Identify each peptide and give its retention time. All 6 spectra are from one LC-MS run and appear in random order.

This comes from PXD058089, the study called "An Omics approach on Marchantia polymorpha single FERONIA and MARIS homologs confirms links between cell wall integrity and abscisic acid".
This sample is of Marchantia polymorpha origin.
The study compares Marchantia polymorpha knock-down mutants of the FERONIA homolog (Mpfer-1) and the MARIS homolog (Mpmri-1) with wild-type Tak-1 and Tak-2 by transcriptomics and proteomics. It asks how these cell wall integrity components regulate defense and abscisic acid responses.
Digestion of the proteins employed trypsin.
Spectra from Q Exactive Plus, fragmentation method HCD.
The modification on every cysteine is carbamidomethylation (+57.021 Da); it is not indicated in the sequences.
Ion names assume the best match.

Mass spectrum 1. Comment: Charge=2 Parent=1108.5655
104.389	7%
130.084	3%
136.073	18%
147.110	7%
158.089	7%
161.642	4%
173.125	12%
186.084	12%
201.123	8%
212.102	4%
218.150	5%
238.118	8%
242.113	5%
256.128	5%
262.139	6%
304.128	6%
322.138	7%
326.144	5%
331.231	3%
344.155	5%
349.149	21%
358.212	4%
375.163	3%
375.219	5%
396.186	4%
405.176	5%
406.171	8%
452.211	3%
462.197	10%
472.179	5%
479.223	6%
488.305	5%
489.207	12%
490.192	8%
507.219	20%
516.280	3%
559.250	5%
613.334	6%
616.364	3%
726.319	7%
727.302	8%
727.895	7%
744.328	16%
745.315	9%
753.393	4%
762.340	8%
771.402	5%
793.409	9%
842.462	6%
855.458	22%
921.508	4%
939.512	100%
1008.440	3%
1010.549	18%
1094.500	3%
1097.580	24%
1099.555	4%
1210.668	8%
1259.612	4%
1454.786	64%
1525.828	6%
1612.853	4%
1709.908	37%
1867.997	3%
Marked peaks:
- 262.139: y2 +DK
- 375.219: y3 +L
- 488.305: y4 +L
- 616.364: y5 +Q
- 842.462: y7 +PE
- 939.512: y8 +P
- 1010.549: y9 +A
- 1097.580: y10 +S
- 1210.668: y11 +L
- 1454.786: y13 +PF
- 727.895: y13^2+
- 1525.828: y14 +A
- 1612.853: y15 +S
- 1709.908: y16 +P
- 855.458: y16^2+
- 349.149: b3 +NAY
- 406.171: b4 +G
- 507.219: b5 +T
- 762.340: b8 +PSA
- 921.508: y8-H2O
- 489.207: b5-H2O
- 490.192: b5-NH3
- 744.328: b8-H2O
- 745.315: b8-NH3
- 1259.612: b13-H2O
- 158.089: a2
- 479.223: a5
- 1099.555: p-H2O^2+
- 201.123: LS internal
- 238.118: GTP-H2O internal
- 256.128: GTP internal
- 304.128: YGT-H2O internal
- 322.138: YGT internal
- 358.212: PFL internal
- 452.211: PPEQ internal
- 516.280: PFLSA internal
- 613.334: PSAPFL internal
- 136.073: imm. Y
Hits:
1. NAYGTPSAPFLSAPPEQLLDK	firm
tR = 87.1 min

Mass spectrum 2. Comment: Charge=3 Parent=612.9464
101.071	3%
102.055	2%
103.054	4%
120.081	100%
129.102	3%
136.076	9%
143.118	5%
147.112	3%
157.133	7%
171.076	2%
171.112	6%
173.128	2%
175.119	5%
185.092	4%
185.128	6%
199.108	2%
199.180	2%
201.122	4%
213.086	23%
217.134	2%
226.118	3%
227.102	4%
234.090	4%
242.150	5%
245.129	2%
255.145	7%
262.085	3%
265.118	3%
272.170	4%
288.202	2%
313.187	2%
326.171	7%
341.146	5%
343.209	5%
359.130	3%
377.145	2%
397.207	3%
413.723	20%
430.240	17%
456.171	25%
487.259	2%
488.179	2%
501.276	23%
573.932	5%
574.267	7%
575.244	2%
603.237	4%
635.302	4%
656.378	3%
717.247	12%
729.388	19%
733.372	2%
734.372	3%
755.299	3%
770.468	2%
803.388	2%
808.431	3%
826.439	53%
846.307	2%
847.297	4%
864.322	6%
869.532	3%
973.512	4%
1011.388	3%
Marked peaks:
- 175.119: y1 +R
- 272.170: y2 +P
- 343.209: y3 +A
- 430.240: y4 +S
- 501.276: y5 +A
- 729.388: y7 +DL
- 826.439: y8 +P
- 413.723: y8^2+
- 973.512: y9 +F
- 487.259: y9^2+
- 262.085: b2 +CT
- 488.179: b4 +PE
- 717.247: b6 +ND
- 864.322: b7 +F
- 1011.388: b8 +F
- 255.145: y2-NH3
- 808.431: y8-H2O
- 846.307: b7-H2O
- 847.297: b7-NH3
- 234.090: a2
- 157.133: LA-CO internal
- 171.112: TP-CO internal
- 185.092: PD-CO internal
- 185.128: LA internal
- 199.108: TP internal
- 213.086: PD internal
- 217.134: FP-CO internal
- 227.102: PE internal
- 245.129: FP internal
- 326.171: PDL internal
- 341.146: PEN internal
- 377.145: NDF internal
- 397.207: PDLA internal
- 456.171: PEND internal
- 603.237: PENDF internal
- 102.055: imm. E
- 120.081: imm. F
Hits:
1. CTPENDFFPDLASAPR	firm
tR = 83.2 min

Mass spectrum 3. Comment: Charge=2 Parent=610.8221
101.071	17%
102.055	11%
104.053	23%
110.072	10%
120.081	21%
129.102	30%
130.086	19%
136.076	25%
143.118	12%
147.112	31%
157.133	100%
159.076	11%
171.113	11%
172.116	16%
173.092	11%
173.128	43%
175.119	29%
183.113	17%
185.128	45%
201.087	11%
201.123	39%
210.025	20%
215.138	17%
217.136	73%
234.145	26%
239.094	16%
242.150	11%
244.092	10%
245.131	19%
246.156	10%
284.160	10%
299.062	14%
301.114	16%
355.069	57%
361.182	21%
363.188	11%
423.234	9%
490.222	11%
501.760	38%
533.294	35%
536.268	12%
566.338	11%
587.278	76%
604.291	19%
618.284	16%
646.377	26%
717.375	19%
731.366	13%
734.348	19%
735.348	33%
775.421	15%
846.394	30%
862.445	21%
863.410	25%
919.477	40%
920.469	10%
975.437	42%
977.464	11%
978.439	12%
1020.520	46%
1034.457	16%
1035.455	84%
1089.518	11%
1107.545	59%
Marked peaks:
- 147.112: y1 +K
- 234.145: y2 +S
- 363.188: y3 +E
- 533.294: y5 +GL
- 646.377: y6 +L
- 775.421: y7 +E
- 862.445: y8 +S
- 919.477: y9 +G
- 1020.520: y10 +T
- 1107.545: y11 +S
- 201.123: b2 +IS
- 129.102: y1-H2O
- 130.086: y1-NH3
- 501.760: y10-H2O^2+
- 183.113: b2-H2O
- 284.160: b3-H2O
- 173.128: a2
- 102.055: imm. E
Hits:
1. ISTGSELGLESK	firm
Probably mixed in: ALGDQFPEGER (2+), giving y1 175.119, b2 185.128, b3 242.150, y3 361.182, y4 490.222, y5 587.278, y6 734.348, y9 1034.457
tR = 48.7 min

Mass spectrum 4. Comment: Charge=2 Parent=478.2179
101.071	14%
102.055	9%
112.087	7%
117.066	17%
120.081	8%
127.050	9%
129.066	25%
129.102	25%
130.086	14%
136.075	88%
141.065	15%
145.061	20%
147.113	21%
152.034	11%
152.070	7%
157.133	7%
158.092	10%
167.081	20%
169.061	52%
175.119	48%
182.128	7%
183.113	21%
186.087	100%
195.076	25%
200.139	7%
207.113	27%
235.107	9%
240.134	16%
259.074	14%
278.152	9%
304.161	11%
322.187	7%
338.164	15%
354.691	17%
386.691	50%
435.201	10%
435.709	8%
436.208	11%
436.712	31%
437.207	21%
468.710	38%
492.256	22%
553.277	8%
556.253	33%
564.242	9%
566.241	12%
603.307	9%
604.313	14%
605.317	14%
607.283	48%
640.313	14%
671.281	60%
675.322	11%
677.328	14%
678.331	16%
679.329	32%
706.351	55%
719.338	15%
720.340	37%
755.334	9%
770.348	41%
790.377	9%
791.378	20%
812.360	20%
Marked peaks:
- 175.119: y1 +R
- 322.187: y2 +F
- 556.253: y4 +SM(ox)
- 671.281: y5 +D
- 770.348: y6 +V
- 186.087: b2 +GQ
- 492.256: y4-CH4SO
- 607.283: y5-CH4SO
- 706.351: y6-CH4SO
- 169.061: b2-NH3
- 158.092: a2
- 101.071: imm. Q
- 112.087: imm. R-NH3
- 120.081: imm. F
Hits:
1. GQVDSM(ox)FR	firm
Probably mixed in: GSGDSFQMK (2+), giving b2 145.061, y1 147.113, y2 278.152, y4 553.277, y5 640.313, y6 755.334, y7 812.360
tR = 27.0 min

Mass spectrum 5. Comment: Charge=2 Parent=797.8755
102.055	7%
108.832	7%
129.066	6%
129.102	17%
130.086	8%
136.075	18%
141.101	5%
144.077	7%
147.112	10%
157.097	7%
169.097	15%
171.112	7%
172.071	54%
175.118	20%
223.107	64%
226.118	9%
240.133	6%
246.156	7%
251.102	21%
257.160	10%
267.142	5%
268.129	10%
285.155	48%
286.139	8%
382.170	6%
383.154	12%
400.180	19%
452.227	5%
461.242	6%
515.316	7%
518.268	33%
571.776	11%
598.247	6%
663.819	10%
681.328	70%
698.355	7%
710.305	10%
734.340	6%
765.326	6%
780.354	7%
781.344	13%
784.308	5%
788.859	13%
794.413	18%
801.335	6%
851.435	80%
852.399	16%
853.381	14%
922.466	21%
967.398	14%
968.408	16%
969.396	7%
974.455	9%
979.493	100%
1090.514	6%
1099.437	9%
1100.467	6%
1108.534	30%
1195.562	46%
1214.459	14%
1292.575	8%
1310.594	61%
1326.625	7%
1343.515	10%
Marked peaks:
- 175.118: y1 +R
- 246.156: y2 +A
- 461.242: y4 +SQ
- 518.268: y5 +G
- 681.328: y6 +Y
- 794.413: y7 +I
- 851.435: y8 +G
- 922.466: y9 +A
- 979.493: y10 +G
- 1108.534: y11 +E
- 1195.562: y12 +S
- 1310.594: y13 +D
- 172.071: b2 +NG
- 285.155: b3 +L
- 400.180: b4 +D
- 801.335: b9
- 1090.514: y11-H2O
- 1292.575: y13-H2O
- 267.142: b3-H2O
- 268.129: b3-NH3
- 382.170: b4-H2O
- 383.154: b4-NH3
- 598.247: b6-H2O
- 784.308: b9-NH3
- 144.077: a2
- 257.160: a3
- 129.066: GA internal
- 171.112: GL internal
- 286.139: GLD internal
- 102.055: imm. E
- 136.075: imm. Y
Hits:
1. NGLDSEGAGIYGSQAR	firm
tR = 51.3 min

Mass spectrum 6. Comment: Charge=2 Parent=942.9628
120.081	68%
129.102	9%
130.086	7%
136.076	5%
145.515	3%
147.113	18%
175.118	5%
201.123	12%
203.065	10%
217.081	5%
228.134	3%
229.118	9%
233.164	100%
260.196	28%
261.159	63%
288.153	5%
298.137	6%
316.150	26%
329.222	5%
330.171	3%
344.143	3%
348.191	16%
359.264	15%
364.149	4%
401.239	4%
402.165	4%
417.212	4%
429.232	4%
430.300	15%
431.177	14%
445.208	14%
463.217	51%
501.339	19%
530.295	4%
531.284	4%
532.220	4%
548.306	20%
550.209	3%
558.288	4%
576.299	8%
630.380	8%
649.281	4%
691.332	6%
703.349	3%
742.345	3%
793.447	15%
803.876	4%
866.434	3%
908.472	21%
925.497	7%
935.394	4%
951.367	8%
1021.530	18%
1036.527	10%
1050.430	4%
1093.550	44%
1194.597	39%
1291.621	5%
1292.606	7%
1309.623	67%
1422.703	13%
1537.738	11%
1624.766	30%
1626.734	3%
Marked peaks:
- 147.113: y1 +K
- 260.196: y2 +L
- 359.264: y3 +V
- 430.300: y4 +A
- 501.339: y5 +A
- 630.380: y6 +E
- 793.447: y7 +Y
- 908.472: y8 +D
- 1036.527: y9 +Q
- 1093.550: y10 +G
- 1194.597: y11 +T
- 1309.623: y12 +D
- 1422.703: y13 +I
- 1537.738: y14 +D
- 1624.766: y15 +S
- 261.159: b2 +FL
- 348.191: b3 +S
- 463.217: b4 +D
- 576.299: b5 +I
- 691.332: b6 +D
- 129.102: y1-H2O
- 130.086: y1-NH3
- 1291.621: y12-H2O
- 1292.606: y12-NH3
- 703.349: y13-NH3^2+
- 803.876: y15-H2O^2+
- 445.208: b4-H2O
- 558.288: b5-H2O
- 233.164: a2
- 548.306: a5
- 201.123: LS internal
- 203.065: SD internal
- 217.081: DT internal
- 229.118: DI internal
- 298.137: LSD-H2O internal
- 316.150: LSD internal
- 344.143: DID internal
- 364.149: YEA internal
- 429.232: LSDI internal
- 431.177: SDID internal
- 120.081: imm. F
- 136.076: imm. Y
Hits:
1. FLSDIDTGQDYEAAVLK	firm
tR = 82.7 min